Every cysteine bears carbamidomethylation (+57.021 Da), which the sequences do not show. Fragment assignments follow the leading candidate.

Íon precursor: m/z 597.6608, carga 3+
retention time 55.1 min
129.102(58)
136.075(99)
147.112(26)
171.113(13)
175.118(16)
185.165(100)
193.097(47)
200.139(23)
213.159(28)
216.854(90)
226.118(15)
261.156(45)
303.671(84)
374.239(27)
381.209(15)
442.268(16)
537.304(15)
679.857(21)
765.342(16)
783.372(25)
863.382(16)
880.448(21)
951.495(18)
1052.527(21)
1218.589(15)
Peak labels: y1 +K = 147.112; y2 +N = 261.156; y3 +I = 374.239; y4 +Y = 537.304; y7 +QNT = 880.448; y8 +A = 951.495; y9 +T = 1052.527; b2 +VI = 213.159; b5 +AAS = 442.268; y1-H2O = 129.102; a2 = 185.165; Imm-Y = 136.075
Likeliest peptide: VIAASPSITAQNTYINK, probability 0.99
Elemental formula: C79H131N21O26
Precursor mass error: +1.8 ppm
Intensity explained: 54%
Bonds covered: 9 of 16
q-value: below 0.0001
Species: Streptococcus mutans
Observed mass: 1789.961 Da
Residues the ladder does not order: V1-I2, A3-S5, P6-I8, Q11-T13

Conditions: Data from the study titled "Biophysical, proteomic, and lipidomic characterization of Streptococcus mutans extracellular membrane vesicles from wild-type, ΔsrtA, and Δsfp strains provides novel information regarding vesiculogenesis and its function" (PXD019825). Organism(s): Streptococcus mutans serotype C. The sample: material: cytoplasmic membrane; medium: Terleckyj defined medium; genotype: wild type. The peptides result from digestion with trypsin. Spectra were acquired on Q Exactive HF.